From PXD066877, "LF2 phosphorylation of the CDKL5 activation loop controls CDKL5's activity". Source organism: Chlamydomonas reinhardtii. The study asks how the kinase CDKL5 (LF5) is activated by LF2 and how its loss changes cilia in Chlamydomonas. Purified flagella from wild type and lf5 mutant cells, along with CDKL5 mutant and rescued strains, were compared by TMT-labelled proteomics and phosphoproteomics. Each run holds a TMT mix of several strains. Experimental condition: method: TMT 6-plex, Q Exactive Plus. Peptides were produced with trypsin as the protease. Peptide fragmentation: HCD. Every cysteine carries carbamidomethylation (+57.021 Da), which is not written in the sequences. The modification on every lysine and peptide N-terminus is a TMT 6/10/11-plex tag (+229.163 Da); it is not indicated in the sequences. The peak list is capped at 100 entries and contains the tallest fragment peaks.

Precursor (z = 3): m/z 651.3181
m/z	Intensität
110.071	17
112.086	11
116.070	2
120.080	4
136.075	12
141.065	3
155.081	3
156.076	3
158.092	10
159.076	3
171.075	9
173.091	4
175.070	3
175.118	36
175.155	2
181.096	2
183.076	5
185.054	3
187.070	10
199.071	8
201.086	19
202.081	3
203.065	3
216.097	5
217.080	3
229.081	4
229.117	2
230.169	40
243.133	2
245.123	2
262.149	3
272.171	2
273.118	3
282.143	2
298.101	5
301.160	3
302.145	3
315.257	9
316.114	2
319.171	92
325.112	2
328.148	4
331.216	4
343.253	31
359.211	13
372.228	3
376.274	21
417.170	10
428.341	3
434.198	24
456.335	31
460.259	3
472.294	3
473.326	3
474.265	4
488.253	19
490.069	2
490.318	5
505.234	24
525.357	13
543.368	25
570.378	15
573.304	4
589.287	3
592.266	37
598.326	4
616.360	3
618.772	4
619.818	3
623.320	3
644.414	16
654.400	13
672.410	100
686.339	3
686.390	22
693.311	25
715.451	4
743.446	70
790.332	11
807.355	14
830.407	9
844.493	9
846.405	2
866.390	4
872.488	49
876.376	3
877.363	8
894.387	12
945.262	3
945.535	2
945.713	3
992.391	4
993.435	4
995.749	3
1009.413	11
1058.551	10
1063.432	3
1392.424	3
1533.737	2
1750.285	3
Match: LISEAEADSNTSADGSR
Certainty: near certain, 99%
Not ruled out: nothing close
Modified residues: only the fixed ones; Chemical formula: C75[13C]4H131N22[15N]O34; Monoisotopic mass: 1950.9333 Da; Intensity explained: 77%; Cleavages seen: 16 of 16
Peaks accounted for: R-NH3 immonium = 112.09; SA-H2O internal = 141.07; y_1-NH3 = 158.09; SA internal = 159.08; EA-CO internal = 173.09; DS-CO internal = 175.07; y_1 = 175.12; EA-H2O internal = 183.08; DS-H2O internal = 185.05; AD internal = 187.07; SE-H2O internal = 199.07; EA internal = 201.09; SN internal = 202.08; DS internal = 203.07; NT internal = 216.10; SE internal = 217.08; cleaved tag = 230.17; y_2-NH3 = 245.12; y_2 = 262.15; EAD-H2O internal = 298.10; y_3-H2O = 301.16; y_3-NH3 = 302.15; a_1 = 315.26; EAD internal = 316.11; y_3 = 319.17; b_1 = 343.25; y_4-NH3 = 417.17; a_2 = 428.34; y_4 = 434.20; b_2 = 456.34; y_5 = 505.23; b_3-H2O = 525.36; b_3 = 543.37; y_6 = 592.27; a_4 = 644.41; b_4-H2O = 654.40; b_4 = 672.41; y_7 = 693.31; a_5 = 715.45; b_5 = 743.45; y_8-NH3 = 790.33; y_8 = 807.36; a_6 = 844.49; b_6 = 872.49; y_9-H2O = 876.38; y_9-NH3 = 877.36; y_9 = 894.39; y_10-NH3 = 992.39; y_10 = 1009.41; b_8 = 1058.55; y_11-NH3 = 1063.43